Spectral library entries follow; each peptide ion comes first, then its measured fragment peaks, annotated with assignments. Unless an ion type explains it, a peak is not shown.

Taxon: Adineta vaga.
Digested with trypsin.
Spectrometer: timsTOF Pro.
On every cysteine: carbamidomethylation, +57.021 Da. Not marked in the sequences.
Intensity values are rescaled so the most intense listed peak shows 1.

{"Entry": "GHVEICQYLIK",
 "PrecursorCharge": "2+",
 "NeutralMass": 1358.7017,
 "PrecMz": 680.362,
 "mz_values": [289.096, 294.156, 373.285, 412.687, 423.199, 452.163, 494.224, 502.230, 508.292, 531.221, 536.284, 536.342, 550.766, 565.243, 651.847, 696.312, 824.372, 824.432, 937.520, 987.437, 1048.549, 1066.562, 1072.520, 1100.522, 1165.632],
 "intensity_values": [0.13, 0.54, 0.14, 0.06, 0.78, 0.15, 0.15, 0.11, 0.15, 0.09, 0.78, 0.34, 0.08, 0.34, 0.31, 0.20, 0.89, 0.54, 0.51, 0.45, 0.07, 1.00, 0.07, 0.32, 0.73],
 "label": ["CQ internal", "b3", "y3", "b7++", "b4", "CQY internal", "b8++", "VEIC internal", "a5", "EICQ internal", "b5", "y4", "b9++", "ICQY internal", "y10++", "b6", "b7", "y6", "y7", "b8", "y8-H2O", "y8", "a9", "b9", "y9"]}
Assignment confidence: firm